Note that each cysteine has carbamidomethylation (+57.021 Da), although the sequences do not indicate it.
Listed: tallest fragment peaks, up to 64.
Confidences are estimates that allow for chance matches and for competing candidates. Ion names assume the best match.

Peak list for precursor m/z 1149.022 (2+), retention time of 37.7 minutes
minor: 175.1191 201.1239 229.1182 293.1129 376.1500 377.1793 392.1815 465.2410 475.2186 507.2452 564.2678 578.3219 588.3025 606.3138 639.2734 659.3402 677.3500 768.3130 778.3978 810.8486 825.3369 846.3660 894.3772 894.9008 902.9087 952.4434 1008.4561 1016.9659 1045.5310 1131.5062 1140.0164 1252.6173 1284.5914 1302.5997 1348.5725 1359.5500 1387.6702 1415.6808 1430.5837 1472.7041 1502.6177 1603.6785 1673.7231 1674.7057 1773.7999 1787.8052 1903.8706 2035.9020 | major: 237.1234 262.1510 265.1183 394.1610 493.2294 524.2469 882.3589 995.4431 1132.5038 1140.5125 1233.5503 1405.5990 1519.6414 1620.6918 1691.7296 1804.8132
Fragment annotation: 262.1510 (y2), 394.1610 (b3), 882.3589 (y8), 1691.7296 (y16), 1620.6918 (y15), 493.2294 (b4), 1140.5125 (p-17^2+), 1233.5503 (y11), 265.1183 (b2), 995.4431 (y9), 1519.6414 (y14), 237.1234 (a2), 524.2469 (y4), 1405.5990 (y13), 1804.8132 (y17), 1132.5038 (y10), 902.9087 (y17^2+), 1140.0164 (p-18^2+), 846.3660 (y16^2+), 1415.6808 (b13), 606.3138 (b5), 952.4434 (y18^2+), 2035.9020 (b19), 639.2734 (y5), 810.8486 (y15^2+), 1302.5997 (b12), 825.3369 (y7), 1016.9659 (y19^2+), 1674.7057 (y16-17), 677.3500 (b6), 659.3402 (b6-18), 588.3025 (b5-18), 465.2410 (a4), 1348.5725 (y12), 392.1815 (internal-YEV), 175.1191 (y1), 475.2186 (b4-18), 377.1793 (y3), 293.1129 (internal-YE), 578.3219 (a5), 1773.7999 (b17), 1008.4561 (y19-17^2+), 229.1182 (internal-EV), 1673.7231 (y16-18), 1472.7041 (b14), 778.3978 (b7), 1903.8706 (y18), 1387.6702 (a13), 768.3130 (y6), 1502.6177 (y14-17), 1284.5914 (b12-18), 201.1239 (internal-EV-28), 376.1500 (b3-18)
Leading candidate: TYEVLATNGDTHLGGEDFDSR (0.99)
Molecular formula: C97H145N27O38
Matched intensity: 94%
Cleavages seen: 19 of 20
Protein match: Chaperone protein DnaK (dnaK, Q7N8Y4)
Location: 215-235
Organism: Photorhabdus laumondii
Residues the ladder does not order: T1-Y2

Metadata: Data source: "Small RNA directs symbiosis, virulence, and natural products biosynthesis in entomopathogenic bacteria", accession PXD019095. Sampled organism(s): Photorhabdus laumondii. Proteins were cut into peptides with trypsin. What were the spectra measured on? Q Exactive.